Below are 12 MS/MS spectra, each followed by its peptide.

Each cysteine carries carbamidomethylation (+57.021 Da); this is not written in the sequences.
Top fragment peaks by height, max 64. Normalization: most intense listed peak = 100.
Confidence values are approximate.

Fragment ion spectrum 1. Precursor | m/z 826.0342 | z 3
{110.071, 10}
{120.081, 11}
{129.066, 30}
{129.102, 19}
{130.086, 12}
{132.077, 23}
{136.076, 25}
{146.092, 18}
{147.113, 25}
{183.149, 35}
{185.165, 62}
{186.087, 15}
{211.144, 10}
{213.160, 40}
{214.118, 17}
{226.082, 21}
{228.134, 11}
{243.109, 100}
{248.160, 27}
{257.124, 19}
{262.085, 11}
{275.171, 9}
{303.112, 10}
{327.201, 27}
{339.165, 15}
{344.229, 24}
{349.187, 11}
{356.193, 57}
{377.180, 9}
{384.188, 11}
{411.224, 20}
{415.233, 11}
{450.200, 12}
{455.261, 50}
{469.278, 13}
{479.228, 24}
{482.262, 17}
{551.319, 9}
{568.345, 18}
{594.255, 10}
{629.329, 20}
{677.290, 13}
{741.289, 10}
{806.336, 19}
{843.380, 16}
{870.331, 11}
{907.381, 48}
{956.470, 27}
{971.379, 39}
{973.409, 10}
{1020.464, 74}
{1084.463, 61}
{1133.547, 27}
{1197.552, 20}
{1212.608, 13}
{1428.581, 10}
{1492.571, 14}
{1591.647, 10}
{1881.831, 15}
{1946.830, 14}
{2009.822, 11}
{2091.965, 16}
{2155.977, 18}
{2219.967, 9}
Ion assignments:
147.113,y(1)
248.160,y(2)
411.224,y(3)
482.262,y(4)
629.329,y(5)
2009.822,y(18)
2219.967,y(20)
129.066,b(2)
257.124,b(3)
129.102,y(1)-18
130.086,y(1)-17
356.193,y(6)-17^2
2155.977,y(20)-64
262.085,internal GM(ox)G
110.071,imm(H)
120.081,imm(F)
136.076,imm(Y)
Candidate: AGQPLGM(ox)GYCHGM(ox)GGNQVFAYTK 0.90

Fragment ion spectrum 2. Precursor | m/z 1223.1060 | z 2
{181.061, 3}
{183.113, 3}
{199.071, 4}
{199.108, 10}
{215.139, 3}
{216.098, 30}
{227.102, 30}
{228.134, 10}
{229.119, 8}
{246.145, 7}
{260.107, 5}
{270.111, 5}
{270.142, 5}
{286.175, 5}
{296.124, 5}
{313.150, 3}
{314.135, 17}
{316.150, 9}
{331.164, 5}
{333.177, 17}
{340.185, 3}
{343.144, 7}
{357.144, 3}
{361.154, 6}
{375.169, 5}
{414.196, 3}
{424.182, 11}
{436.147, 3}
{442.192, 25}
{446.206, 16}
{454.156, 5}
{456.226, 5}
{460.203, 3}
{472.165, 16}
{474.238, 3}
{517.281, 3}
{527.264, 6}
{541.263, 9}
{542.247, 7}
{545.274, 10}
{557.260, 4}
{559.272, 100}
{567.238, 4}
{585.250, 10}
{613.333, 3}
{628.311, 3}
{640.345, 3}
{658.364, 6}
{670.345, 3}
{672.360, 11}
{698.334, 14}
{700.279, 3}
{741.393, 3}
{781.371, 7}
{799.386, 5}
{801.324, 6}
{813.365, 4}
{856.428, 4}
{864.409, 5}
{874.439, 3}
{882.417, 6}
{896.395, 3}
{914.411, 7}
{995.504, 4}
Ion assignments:
246.145,y(2)
333.177,y(3)
559.272,y(5)
672.360,y(6)
260.107,b(2)
361.154,b(3)
474.238,b(4)
545.274,b(5)
658.364,b(6)
874.439,b(8)
228.134,y(2)-18
229.119,y(2)-17
316.150,y(3)-17
541.263,y(5)-18
542.247,y(5)-17
343.144,b(3)-18
456.226,b(4)-18
527.264,b(5)-18
640.345,b(6)-18
741.393,b(7)-18
856.428,b(8)-18
517.281,a(5)
199.108,internal PE-28
215.139,internal TL
216.098,internal SQ
227.102,internal PE
270.111,internal DPG
286.175,internal TLA
296.124,internal TDP-18
314.135,internal TDP
340.185,internal LPE
375.169,internal CTL
442.192,internal PESQ
446.206,internal CTLA
472.165,internal PGDSD
585.250,internal PGDSDI
Candidate: VCTLAITDPGDSDIITTLPESQV 0.90

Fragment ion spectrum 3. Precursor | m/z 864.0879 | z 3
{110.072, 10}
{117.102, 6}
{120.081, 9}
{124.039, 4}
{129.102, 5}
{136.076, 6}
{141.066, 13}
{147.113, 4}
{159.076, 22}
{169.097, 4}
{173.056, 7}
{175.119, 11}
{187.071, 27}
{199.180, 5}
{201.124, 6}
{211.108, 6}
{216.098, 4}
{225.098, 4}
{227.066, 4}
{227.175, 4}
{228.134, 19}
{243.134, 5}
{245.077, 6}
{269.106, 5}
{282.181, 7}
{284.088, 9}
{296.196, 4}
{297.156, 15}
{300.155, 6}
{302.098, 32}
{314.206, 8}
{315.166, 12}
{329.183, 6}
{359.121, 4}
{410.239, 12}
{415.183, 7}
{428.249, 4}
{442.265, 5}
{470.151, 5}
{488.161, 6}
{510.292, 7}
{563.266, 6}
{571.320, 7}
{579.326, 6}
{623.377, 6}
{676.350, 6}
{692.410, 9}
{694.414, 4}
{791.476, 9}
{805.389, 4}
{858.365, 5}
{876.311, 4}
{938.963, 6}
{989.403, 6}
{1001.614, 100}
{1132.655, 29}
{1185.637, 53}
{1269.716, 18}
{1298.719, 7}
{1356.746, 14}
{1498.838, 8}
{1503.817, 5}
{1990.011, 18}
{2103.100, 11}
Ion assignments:
175.119,y(1)
579.326,y(4)
692.410,y(5)
791.476,y(6)
1001.614,y(8)
1132.655,y(9)
1269.716,y(10)
1356.746,y(11)
1503.817,y(12)
938.963,y(15)^2
1990.011,y(16)
2103.100,y(17)
187.071,b(2)
302.098,b(3)
359.121,b(4)
488.161,b(5)
284.088,b(3)-18
470.151,b(5)-18
159.076,a(2)
173.056,internal DG
199.180,internal II-28
225.098,internal SH
227.066,internal ED-18
227.175,internal II
243.134,internal EI
245.077,internal ED
269.106,internal HM
300.155,internal GEI
415.183,internal DGEI
110.072,imm(H)
120.081,imm(F)
136.076,imm(Y)
Candidate: GEDGEIIEDEFSHMPIVLQYLR 0.99

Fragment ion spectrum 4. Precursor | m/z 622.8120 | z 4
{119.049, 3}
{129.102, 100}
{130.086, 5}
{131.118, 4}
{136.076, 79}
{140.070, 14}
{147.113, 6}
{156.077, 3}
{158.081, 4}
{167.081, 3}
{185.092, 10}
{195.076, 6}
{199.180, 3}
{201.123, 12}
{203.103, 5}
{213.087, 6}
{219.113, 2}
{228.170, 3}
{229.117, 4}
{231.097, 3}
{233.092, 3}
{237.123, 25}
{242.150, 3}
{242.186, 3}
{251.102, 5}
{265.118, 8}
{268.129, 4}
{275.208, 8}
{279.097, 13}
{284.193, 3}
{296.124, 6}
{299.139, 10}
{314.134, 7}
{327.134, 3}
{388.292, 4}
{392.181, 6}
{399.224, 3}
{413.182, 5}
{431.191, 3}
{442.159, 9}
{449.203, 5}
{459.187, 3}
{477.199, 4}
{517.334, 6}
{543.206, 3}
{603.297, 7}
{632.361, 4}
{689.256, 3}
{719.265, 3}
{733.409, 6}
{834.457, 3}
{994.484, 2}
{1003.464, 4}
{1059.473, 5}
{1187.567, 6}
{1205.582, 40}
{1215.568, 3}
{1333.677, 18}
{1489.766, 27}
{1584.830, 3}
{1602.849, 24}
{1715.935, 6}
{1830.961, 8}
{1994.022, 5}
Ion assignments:
147.113,y(1)
275.208,y(2)
388.292,y(3)
517.334,y(4)
632.361,y(5)
733.409,y(6)
834.457,y(7)
994.484,y(8)
1205.582,y(10)
603.297,y(10)^2
1333.677,y(11)
1489.766,y(13)
1602.849,y(14)
1715.935,y(15)
1830.961,y(16)
1994.022,y(17)
231.097,b(2)
129.102,y(1)-18
130.086,y(1)-17
1187.567,y(10)-18
1584.830,y(14)-18
213.087,b(2)-18
314.134,b(3)-18
477.199,b(4)-18
203.103,a(2)
201.123,internal DI-28
228.170,internal VK
229.117,internal DI
237.123,internal TY-28
242.186,internal LK
251.102,internal YD-28
265.118,internal TY
279.097,internal YD
299.139,internal YY-28
327.134,internal YY
392.181,internal YDI
399.224,internal DILG
442.159,internal YYD
543.206,internal TYYD
689.256,internal PNCTTD
136.076,imm(Y)
Candidate: ETTYYDILGVKPNCTTDELKK 0.99

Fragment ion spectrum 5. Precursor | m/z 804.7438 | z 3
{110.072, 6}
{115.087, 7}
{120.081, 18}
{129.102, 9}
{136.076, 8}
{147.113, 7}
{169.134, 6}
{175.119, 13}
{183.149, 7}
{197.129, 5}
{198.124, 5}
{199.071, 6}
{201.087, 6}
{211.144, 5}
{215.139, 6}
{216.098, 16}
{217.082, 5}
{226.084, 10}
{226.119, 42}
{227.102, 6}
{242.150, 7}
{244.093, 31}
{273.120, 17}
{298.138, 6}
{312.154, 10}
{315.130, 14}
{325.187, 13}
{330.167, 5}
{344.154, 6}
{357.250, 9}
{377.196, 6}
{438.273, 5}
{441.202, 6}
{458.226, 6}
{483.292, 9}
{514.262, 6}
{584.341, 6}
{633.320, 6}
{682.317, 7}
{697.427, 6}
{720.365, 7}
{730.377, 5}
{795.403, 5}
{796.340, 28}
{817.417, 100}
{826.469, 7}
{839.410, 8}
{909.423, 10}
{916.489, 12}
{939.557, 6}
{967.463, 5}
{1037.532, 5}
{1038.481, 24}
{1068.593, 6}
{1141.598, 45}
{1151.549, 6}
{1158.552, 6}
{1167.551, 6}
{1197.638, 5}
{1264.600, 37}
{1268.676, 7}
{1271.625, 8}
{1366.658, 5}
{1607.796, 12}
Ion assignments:
175.119,y(1)
720.365,y(7)
817.417,y(8)
916.489,y(9)
1141.598,y(11)
514.262,b(5)
1158.552,b(11)
1271.625,b(12)
226.119,b(2)-17
312.154,internal PVD
325.187,internal PQV
438.273,internal LPQV
441.202,internal PVDE
120.081,imm(F)
Candidate: NKDGVPVDEFGLPQVPSAAQTSR 0.90

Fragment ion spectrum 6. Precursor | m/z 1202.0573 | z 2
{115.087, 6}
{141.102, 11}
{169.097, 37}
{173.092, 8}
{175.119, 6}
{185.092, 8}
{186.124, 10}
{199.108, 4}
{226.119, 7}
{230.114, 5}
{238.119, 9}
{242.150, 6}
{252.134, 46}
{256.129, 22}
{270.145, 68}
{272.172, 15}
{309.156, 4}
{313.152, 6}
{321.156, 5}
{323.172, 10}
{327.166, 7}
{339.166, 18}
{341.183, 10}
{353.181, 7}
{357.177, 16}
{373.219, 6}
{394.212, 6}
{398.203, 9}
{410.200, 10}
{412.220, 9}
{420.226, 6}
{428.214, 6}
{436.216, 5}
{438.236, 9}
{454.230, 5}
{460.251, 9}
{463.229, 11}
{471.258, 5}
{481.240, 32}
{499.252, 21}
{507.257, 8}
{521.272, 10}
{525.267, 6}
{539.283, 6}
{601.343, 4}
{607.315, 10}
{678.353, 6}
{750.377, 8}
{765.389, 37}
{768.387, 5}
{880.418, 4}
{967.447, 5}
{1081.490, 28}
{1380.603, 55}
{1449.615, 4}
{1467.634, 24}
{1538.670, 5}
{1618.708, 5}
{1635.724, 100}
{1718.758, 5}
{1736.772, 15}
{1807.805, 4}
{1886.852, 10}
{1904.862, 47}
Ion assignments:
175.119,y(1)
272.172,y(2)
373.219,y(3)
460.251,y(4)
607.315,y(5)
678.353,y(6)
765.389,y(7)
880.418,y(8)
967.447,y(9)
1081.490,y(10)
1380.603,y(13)
1467.634,y(14)
1538.670,y(15)
1635.724,y(16)
1736.772,y(17)
1807.805,y(18)
1904.862,y(19)
230.114,b(3)
327.166,b(4)
398.203,b(5)
499.252,b(6)
768.387,b(9)
1449.615,y(14)-18
1618.708,y(16)-17
1718.758,y(17)-18
1886.852,y(19)-18
309.156,b(4)-18
481.240,b(6)-18
750.377,b(9)-18
115.087,a(2)
471.258,a(6)
141.102,internal PA-28
169.097,internal PA
173.092,internal AT
185.092,internal SP
199.108,internal TP
238.119,internal ASP-18
252.134,internal PAT-18
256.129,internal ASP
270.145,internal PAT
341.183,internal ATPA
353.181,internal PASP
357.177,internal SPAT
438.236,internal PATPA
525.267,internal PATPAS
539.283,internal PATPAT
Candidate: AASPATPATPASPSDNSDSAFSTPR 0.99

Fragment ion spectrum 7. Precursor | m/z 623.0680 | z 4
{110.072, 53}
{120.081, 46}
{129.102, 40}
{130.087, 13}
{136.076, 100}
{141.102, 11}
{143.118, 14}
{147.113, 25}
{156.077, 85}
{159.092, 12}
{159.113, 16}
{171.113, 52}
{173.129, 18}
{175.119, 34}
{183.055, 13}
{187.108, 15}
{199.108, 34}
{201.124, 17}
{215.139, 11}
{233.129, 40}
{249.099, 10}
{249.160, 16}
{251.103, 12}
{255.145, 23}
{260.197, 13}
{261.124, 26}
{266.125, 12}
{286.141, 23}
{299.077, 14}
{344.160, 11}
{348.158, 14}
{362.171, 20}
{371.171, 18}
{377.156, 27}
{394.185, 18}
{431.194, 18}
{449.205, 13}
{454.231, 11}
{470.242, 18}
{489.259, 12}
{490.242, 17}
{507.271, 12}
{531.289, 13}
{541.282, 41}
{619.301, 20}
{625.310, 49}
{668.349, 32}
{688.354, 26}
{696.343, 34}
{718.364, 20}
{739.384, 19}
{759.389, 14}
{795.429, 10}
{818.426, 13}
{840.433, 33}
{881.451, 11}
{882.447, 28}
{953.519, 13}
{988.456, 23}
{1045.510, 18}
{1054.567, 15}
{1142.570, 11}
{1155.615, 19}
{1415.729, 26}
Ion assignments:
175.119,y(1)
531.289,y(4)
668.349,y(5)
739.384,y(6)
840.433,y(7)
953.519,y(8)
1054.567,y(9)
1155.615,y(10)
1415.729,y(12)
266.125,b(2)
394.185,b(3)
507.271,b(4)
718.364,b(7)
249.099,b(2)-17
377.156,b(3)-17
489.259,b(4)-18
490.242,b(4)-17
344.160,internal PYT-18
362.171,internal PYT
454.231,internal LENP
110.072,imm(H)
136.076,imm(Y)
Candidate: QHQIPGGLENPYTTLTAHELNR 0.99

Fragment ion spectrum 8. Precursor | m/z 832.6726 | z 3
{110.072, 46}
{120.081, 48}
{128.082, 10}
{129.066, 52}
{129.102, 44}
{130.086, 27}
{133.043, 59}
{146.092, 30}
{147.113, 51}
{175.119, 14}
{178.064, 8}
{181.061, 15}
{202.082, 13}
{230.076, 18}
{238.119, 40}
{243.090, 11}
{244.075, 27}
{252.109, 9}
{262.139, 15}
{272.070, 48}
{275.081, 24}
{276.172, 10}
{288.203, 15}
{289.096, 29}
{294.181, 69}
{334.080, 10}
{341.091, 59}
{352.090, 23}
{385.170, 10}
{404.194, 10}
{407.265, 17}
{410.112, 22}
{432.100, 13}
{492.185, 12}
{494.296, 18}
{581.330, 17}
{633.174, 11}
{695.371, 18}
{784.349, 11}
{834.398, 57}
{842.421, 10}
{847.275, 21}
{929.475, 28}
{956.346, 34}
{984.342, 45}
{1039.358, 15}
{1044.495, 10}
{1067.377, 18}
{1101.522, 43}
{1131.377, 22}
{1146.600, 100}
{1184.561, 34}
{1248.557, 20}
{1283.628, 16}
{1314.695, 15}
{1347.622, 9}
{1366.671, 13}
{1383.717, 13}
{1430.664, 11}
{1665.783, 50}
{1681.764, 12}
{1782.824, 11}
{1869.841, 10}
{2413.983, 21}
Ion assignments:
147.113,y(1)
294.181,y(2)
407.265,y(3)
494.296,y(4)
581.330,y(5)
695.371,y(6)
929.475,y(8)
1044.495,y(9)
1101.522,y(10)
1248.557,y(11)
1347.622,y(12)
289.096,b(2)
129.102,y(1)-18
130.086,y(1)-17
276.172,y(2)-18
1184.561,y(11)-64
1283.628,y(12)-64
1430.664,y(13)-64
1681.764,y(16)-64
1869.841,y(18)-64
272.070,b(2)-17
432.100,b(3)-17
633.174,b(5)-17
847.275,b(8)-18
984.342,b(9)-18
1131.377,b(10)-18
252.109,internal GGH
110.072,imm(H)
120.081,imm(F)
133.043,imm(C(cam))
Candidate: QCCNSTGGHM(ox)VM(ox)GDSFNSSLFK 0.99

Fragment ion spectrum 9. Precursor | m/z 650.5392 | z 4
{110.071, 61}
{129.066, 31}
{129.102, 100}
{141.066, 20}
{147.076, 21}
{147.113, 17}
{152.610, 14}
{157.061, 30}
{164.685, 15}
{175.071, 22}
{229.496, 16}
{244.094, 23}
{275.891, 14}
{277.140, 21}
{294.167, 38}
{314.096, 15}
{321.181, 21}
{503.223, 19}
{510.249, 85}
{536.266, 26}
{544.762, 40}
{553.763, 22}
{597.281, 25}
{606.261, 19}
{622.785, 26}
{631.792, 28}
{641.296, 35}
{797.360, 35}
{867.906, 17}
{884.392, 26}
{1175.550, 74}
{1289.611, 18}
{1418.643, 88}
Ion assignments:
147.113,y(1)
321.181,y(3)
536.266,y(5)
797.360,y(8)
884.392,y(9)
294.167,b(2)
510.249,b(9)^2
553.763,b(10)^2
597.281,b(11)^2
129.102,y(1)-18
277.140,b(2)-17
544.762,b(10)-18^2
1175.550,b(11)-18
631.792,b(12)-18^2
147.076,internal SS-28
157.061,internal SS-18
175.071,internal SS
110.071,imm(H)
Candidate: HRPPTIDSDSSSSSSSSSSSSSQSSK 0.90

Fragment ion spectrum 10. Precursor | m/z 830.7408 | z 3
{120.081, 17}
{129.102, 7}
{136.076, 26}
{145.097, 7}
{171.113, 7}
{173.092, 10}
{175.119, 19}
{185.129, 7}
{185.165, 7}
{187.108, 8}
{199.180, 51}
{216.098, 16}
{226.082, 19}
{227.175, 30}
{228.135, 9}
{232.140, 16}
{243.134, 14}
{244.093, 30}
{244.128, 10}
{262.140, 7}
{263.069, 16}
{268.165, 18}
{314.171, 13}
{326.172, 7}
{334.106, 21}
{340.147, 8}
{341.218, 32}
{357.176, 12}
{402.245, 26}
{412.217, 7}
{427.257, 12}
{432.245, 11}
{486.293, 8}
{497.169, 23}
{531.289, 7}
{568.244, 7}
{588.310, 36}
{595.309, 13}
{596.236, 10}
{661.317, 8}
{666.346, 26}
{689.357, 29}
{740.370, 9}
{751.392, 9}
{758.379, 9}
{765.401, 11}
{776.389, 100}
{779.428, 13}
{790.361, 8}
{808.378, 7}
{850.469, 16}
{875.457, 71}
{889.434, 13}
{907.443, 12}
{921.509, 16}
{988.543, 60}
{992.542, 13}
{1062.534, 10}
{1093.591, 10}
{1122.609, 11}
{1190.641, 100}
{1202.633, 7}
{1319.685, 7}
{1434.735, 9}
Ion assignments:
175.119,y(1)
232.140,y(2)
402.245,y(4)
531.289,y(5)
588.310,y(6)
689.357,y(7)
776.389,y(8)
875.457,y(9)
988.543,y(10)
1202.633,y(12)
173.092,b(2)
808.378,b(7)
907.443,b(8)
758.379,y(8)-18
268.165,b(3)-18
661.317,b(6)-18
790.361,b(7)-18
889.434,b(8)-18
145.097,a(2)
171.113,internal GI
187.108,internal VS
226.082,internal GEG-18
228.135,internal GIG
243.134,internal LE
244.093,internal GEG
263.069,internal M(ox)D
334.106,internal AM(ox)D
357.176,internal GEGI
427.257,internal DVLV
497.169,internal YAM(ox)D
136.076,imm(Y)
Candidate: ATLETYEVYAM(ox)DVLVSTGEGIGR 0.99

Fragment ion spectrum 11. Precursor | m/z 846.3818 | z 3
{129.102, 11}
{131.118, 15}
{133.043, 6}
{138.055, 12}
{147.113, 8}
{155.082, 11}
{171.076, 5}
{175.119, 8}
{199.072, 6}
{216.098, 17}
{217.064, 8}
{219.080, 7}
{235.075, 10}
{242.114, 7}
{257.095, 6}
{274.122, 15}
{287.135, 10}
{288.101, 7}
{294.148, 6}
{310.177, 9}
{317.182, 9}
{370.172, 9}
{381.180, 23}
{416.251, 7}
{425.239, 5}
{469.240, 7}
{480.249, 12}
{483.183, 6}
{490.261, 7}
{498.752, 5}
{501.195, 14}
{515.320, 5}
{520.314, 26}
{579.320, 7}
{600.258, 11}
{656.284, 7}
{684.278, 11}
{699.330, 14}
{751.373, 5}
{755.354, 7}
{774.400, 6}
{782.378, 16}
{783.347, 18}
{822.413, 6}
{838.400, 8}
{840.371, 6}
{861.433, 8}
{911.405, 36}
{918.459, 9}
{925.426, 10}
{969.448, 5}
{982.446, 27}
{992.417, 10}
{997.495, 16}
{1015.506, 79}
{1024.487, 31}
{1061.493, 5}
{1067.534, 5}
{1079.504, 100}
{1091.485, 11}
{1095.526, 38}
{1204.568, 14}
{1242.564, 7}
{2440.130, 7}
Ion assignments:
147.113,y(1)
294.148,y(2)
381.180,y(3)
480.249,y(4)
579.320,y(5)
838.400,y(8)
925.426,y(9)
982.446,y(10)
1079.504,y(11)
274.122,b(2)
684.278,b(6)
783.347,b(7)
840.371,b(8)
911.405,b(9)
1024.487,b(10)
1095.526,b(11)
1242.564,b(12)
129.102,y(1)-18
317.182,y(3)-64
416.251,y(4)-64
515.320,y(5)-64
774.400,y(8)-64
861.433,y(9)-64
918.459,y(10)-64
1015.506,y(11)-64
1061.493,y(11)-18
656.284,a(6)
755.354,a(7)
1067.534,a(11)
155.082,internal PG
217.064,internal M(ox)S-18
219.080,internal AM(ox)
235.075,internal M(ox)S
242.114,internal PGS
501.195,internal PGSGSD
133.043,imm(C(cam))
Candidate: LCSGEHVGALAM(ox)SEPGSGSDVVSM(ox)K 0.99

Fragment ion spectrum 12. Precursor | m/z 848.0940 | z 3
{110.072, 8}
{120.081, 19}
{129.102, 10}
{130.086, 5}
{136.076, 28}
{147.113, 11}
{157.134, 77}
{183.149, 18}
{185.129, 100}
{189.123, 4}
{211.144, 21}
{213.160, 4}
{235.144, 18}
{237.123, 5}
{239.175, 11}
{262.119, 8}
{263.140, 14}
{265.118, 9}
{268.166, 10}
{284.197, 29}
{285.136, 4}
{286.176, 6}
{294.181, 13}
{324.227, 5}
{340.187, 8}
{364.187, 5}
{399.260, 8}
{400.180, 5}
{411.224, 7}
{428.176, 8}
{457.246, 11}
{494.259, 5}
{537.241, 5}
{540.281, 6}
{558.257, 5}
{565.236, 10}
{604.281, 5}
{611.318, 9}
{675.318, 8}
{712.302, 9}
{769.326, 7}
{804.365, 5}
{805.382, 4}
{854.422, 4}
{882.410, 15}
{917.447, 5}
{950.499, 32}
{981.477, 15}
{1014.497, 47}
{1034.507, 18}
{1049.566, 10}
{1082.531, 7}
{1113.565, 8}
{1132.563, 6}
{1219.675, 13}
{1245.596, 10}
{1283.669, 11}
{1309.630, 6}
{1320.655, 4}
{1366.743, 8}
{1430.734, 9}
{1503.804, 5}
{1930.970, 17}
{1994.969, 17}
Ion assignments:
147.113,y(1)
294.181,y(2)
457.246,y(3)
604.281,y(4)
675.318,y(5)
804.365,y(6)
917.447,y(7)
1014.497,y(8)
1113.565,y(9)
1283.669,y(11)
1430.734,y(12)
1994.969,y(17)
185.129,b(2)
284.197,b(3)
129.102,y(1)-18
130.086,y(1)-17
540.281,y(4)-64
611.318,y(5)-64
950.499,y(8)-64
1049.566,y(9)-64
1219.675,y(11)-64
1366.743,y(12)-64
1503.804,y(13)-64
1930.970,y(17)-64
1034.507,b(19)-18^2
157.134,a(2)
183.149,internal PL-28
211.144,internal PL
213.160,internal LV
235.144,internal VY-28
237.123,internal YT-28
263.140,internal VY
265.118,internal YT
285.136,internal HF
340.187,internal PLE
364.187,internal VYT
400.180,internal TPSN
411.224,internal PLEA
428.176,internal PSNE
558.257,internal PLEAM(ox)
565.236,internal PSNEH
712.302,internal PSNEHF
110.072,imm(H)
120.081,imm(F)
136.076,imm(Y)
Candidate: ALVYTPSNEHFGIVPLEAM(ox)YFK 0.99

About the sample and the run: The study's record names Spodoptera frugiperda and Trichoplusia ni. Protease for the digest: trypsin. Processing: isotope clusters collapsed and converted to charge 1; other peaks left as measured.